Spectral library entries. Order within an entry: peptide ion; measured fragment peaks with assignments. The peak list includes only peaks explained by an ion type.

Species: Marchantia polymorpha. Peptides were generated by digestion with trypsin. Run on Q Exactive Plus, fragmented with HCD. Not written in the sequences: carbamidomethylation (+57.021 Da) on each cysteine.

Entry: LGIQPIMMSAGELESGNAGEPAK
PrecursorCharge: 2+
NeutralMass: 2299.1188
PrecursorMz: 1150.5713
#m/z	Abund	annotation
101.071	38	imm. Q
129.102	12	y1-H2O
147.112	17	y1
169.097	9	int. PA
171.112	22	b2
183.149	19	int. PI-CO
201.123	8	y2-NH3
211.144	24	int. PI
218.149	7	y2
226.119	8	int. QP
242.149	47	int. IQ
284.195	56	b3
299.171	41	int. GIQ
315.202	89	y3
339.202	14	int. IQP
342.184	30	int. PIM
384.260	18	a4
412.254	69	b4
473.225	12	int. PIMM
492.282	11	b5-NH3
501.267	19	y5
509.307	16	b5
560.252	9	int. PIMMS
572.307	16	y6
622.392	28	b6
743.365	22	y8
753.427	12	b7
830.395	38	y9
884.466	14	b8
935.932	10	y19-H2O²⁺
944.939	50	y19²⁺
959.436	37	y10
999.961	26	y20-H2O²⁺
1072.527	38	y11
1142.046	21	parent-NH3²⁺
1258.587	74	y13
1329.623	49	y14
1416.657	94	y15
1547.699	58	y16
1678.737	61	y17
1888.875	100	y19
How sure: 99%